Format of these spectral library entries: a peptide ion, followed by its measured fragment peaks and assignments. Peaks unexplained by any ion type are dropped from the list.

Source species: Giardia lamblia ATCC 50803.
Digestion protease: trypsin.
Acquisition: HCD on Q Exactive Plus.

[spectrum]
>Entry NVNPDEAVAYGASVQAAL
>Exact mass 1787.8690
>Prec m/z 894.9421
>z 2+
"132.102","23" y1|"136.076","81" immonium Y|"185.129","26" y2-H2O|
"186.123","47" a2|"197.092","19" b2-NH3|"203.139","19" y2|
"214.119","100" b2|"216.098","19" internal GAS|"271.141","20" internal QAA|
"297.157","19" internal SVQ-H2O|"315.166","30" internal SVQ|"328.159","36" b3|
"342.128","29" internal PDE|"371.193","28" internal EAVA|"384.223","25" y4-H2O|
"386.204","22" internal ASVQ|"402.235","26" y4|"413.166","29" internal PDEA|
"456.172","11" internal NPDE|"512.236","26" internal PDEAV|"583.270","11" internal PDEAVA|
"740.320","23" b7|"822.363","20" b8-NH3|"839.389","44" b8|
"910.421","29" b9|"1270.576","19" b13-H2O
Est. probability: 0.99

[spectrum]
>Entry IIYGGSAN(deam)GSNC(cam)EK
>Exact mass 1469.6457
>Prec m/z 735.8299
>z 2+
"129.102","10" y1-H2O|"130.087","3" y1-NH3|"133.043","4" immonium C(cam)|
"136.076","49" immonium Y|"147.113","9" y1|"193.097","3" internal YG-CO|
"199.181","100" a2|"216.097","2" internal GSA|"221.092","12" internal YG|
"227.175","54" b2|"249.160","7" internal IY-CO|"258.145","2" y2-H2O|
"273.119","3" internal GGSA|"276.155","3" y2|"277.156","4" internal IY|
"278.113","8" internal YGG|"334.177","3" internal IYG|"365.146","4" internal YGGS|
"390.239","3" b3|"391.196","3" internal IYGG|"436.185","7" y3|
"440.677","3" y8^2|"533.204","2" y4-NH3|"550.227","5" y4|
"613.741","4" y12-H2O^2|"622.746","13" y12^2|"637.262","7" y5|
"694.282","28" y6|"791.302","4" y7-H2O|"792.282","4" y7-NH3|
"809.309","41" y7|"880.346","21" y8|"967.378","11" y9|
"1006.384","1" y10-H2O|"1024.402","15" y10|"1063.405","3" y11-H2O|
"1064.400","4" y11-NH3|"1081.422","41" y11|"1226.477","4" y12-H2O|
"1227.469","5" y12-NH3|"1244.485","44" y12
Est. probability: 0.99